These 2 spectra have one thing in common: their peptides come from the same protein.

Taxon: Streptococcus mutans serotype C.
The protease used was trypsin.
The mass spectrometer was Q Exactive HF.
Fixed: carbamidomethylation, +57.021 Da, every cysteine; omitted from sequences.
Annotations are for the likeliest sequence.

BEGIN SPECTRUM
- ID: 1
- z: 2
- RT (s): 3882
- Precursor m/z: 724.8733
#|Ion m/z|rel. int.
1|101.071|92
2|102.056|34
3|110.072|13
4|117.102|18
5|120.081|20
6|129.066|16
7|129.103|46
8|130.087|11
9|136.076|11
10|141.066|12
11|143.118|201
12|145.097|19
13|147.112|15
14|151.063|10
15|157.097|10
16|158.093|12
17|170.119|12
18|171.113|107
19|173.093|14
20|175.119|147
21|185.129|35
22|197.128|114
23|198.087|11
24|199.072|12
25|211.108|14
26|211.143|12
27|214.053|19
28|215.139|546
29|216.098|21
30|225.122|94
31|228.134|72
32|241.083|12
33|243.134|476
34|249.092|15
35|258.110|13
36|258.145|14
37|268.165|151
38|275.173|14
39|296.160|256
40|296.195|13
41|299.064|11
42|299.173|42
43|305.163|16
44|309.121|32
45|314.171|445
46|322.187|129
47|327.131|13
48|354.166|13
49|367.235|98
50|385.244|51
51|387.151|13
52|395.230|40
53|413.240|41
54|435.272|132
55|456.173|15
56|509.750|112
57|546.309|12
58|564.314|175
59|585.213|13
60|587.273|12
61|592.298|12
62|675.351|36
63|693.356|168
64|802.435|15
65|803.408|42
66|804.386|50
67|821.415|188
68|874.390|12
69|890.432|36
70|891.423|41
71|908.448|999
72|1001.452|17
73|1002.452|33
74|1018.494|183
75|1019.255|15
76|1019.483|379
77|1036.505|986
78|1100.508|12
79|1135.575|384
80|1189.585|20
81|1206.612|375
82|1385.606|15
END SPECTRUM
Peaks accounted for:
  175.119 y1
  322.187 y2
  435.272 y3
  564.314 y4
  693.356 y5
  821.415 y6
  908.448 y7
  1036.505 y8
  1135.575 y9
  1206.612 y10
  243.134 b2
  314.171 b3
  413.240 b4
  158.093 y1-NH3
  305.163 y2-NH3
  675.351 y5-H2O
  803.408 y6-H2O
  804.386 y6-NH3
  890.432 y7-H2O
  891.423 y7-NH3
  1018.494 y8-H2O
  1019.483 y8-NH3
  509.750 y8-H2O 2+
  1189.585 y10-NH3
  225.122 b2-H2O
  296.160 b3-H2O
  395.230 b4-H2O
  102.056 a1
  215.139 a2
  385.244 a4
  143.118 internal AV-CO
  171.113 internal AV
  185.129 internal LA
  198.087 internal QS-H2O
  216.098 internal QS
  228.134 internal VQ
  258.110 internal QE
  299.173 internal AVQ
  387.151 internal QEE
  101.071 imm. Q
  120.081 imm. F
Best match: ELAVQSQEELFR (99%)

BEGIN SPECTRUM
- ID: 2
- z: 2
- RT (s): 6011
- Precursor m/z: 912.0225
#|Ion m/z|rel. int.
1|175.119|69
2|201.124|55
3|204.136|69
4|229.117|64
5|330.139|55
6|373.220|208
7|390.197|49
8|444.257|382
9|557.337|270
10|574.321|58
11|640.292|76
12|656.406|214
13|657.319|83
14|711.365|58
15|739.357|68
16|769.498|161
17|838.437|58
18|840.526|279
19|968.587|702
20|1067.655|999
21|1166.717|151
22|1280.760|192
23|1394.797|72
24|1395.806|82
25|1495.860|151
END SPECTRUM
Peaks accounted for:
  175.119 y1
  373.220 y3
  444.257 y4
  557.337 y5
  656.406 y6
  769.498 y7
  840.526 y8
  968.587 y9
  1067.655 y10
  1166.717 y11
  1280.760 y12
  1394.797 y13
  1495.860 y14
  229.117 b2
  657.319 b6
  640.292 b6-NH3
  739.357 b7-NH3
  838.437 b8-NH3
  201.124 a2
  330.139 internal TNN
  1395.806 y13 isotope
Best match: IDVTNNVVQALVIAPTR (99%)

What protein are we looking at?
DEAD-box ATP-dependent RNA helicase CshA (cshA, A0AAX1K0W5).

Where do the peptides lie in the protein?
IDVTNNVVQALVIAPTR (63-79), ELAVQSQEELFR (80-91).

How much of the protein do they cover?
6% coverage, from 29 of 517 residues.